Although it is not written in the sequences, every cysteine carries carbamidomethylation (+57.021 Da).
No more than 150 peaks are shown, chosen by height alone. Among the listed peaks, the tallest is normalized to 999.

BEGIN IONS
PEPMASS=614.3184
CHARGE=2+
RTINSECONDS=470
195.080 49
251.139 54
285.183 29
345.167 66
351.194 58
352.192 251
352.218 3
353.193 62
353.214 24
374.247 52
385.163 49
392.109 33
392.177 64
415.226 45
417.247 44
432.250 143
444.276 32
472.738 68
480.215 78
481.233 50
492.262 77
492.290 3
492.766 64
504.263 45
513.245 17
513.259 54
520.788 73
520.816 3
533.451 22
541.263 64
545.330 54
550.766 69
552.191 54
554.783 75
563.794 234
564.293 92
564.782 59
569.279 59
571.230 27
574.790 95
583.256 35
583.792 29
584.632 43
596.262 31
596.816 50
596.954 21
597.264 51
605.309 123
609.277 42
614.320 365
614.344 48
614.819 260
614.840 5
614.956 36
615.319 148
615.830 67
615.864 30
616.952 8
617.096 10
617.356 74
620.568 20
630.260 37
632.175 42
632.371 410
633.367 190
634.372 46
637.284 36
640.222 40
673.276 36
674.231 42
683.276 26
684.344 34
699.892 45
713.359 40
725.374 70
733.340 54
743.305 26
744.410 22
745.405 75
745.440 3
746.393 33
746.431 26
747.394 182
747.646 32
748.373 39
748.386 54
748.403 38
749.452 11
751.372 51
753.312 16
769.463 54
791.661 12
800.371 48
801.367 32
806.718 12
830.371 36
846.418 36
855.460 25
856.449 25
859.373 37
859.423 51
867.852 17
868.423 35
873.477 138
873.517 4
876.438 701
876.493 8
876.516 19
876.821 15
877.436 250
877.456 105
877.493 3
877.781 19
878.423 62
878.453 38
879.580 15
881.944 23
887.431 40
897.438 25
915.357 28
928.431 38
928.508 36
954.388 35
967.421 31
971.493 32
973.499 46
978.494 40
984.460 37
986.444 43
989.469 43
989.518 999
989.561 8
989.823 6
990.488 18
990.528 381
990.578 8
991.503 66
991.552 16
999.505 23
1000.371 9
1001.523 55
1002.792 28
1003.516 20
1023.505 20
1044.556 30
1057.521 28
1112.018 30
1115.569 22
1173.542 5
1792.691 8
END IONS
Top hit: THLEDSLSLGR
Estimated confidence: 0.99
Elemental formula: C51H86N16O19
Calculated monoisotopic mass: 1226.6255 Da
Precursor mass error: -2.7 ppm
Bond coverage: 7 of 10
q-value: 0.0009
Protein match: Dynein axonemal heavy chain 8 (Dnah8, Q91XQ0)
Protein positions: 3741-3751
Order not fixed by the main ion series: S8-R11
Ions assigned: 352.192 b3; 353.193 b3 isotope; 415.226 y4-17; 432.250 y4; 481.233 b4; 545.330 y5; 554.783 y10-18^2+; 563.794 y10^2+; 564.293 y10^2+ isotope; 596.262 b5; 605.309 parent-18^2+; 632.371 y6; 747.394 y7; 859.423 y8-17; 876.438 y8; 971.493 y9-18; 978.494 b9-18; 989.518 y9

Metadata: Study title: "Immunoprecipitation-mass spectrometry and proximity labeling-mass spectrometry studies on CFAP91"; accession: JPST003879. The specimen is from Mus musculus. The study asks which proteins interact with or lie close to the radial spoke 3 protein CFAP91 in mouse testis and sperm. Testis lysates from wild-type mice and from Cfap91 knockout mice rescued with a CFAP91-BioID2-3xFLAG transgene were immunoprecipitated with anti-FLAG. Sperm from the same genotypes were biotin-labelled and streptavidin pull-downs were analysed by LC-MS/MS. For digestion, trypsin was used.